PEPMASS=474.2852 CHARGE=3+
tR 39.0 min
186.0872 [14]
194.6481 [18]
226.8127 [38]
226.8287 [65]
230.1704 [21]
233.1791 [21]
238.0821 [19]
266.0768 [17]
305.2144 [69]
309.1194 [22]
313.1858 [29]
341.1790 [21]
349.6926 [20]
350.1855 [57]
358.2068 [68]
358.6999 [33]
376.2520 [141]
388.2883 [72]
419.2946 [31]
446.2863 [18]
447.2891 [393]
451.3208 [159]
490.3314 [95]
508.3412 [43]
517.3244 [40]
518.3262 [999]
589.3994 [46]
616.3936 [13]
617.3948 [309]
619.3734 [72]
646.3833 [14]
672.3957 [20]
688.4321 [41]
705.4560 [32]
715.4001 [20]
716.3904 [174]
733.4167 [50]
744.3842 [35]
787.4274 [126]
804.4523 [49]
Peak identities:
ion	m/z
y1	451.3208
y2	508.3412
y4	733.4167
y5	804.4523
b1	376.2520
b2	447.2891
b3	518.3262
b4	617.3948
b5	688.4321
y3-NH3	619.3734
y4-NH3	716.3904
y4-NH3++	358.6999
y5-NH3	787.4274
a2	419.2946
a3	490.3314
a4	589.3994
QG internal	186.0872
AAVA internal	313.1858
intact tag	305.2144
Candidate: (+304.21)-AAAVAN(-17.03)QGK(+304.21)
Conf.: 55%
Lower-ranked matches: (+304.21)-AAAVANQ(-17.03)GK(+304.21) - 20%
Positional isomers that this scan does not fully resolve.

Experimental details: The protease here was trypsin. Instrument used: Orbitrap Fusion Lumos.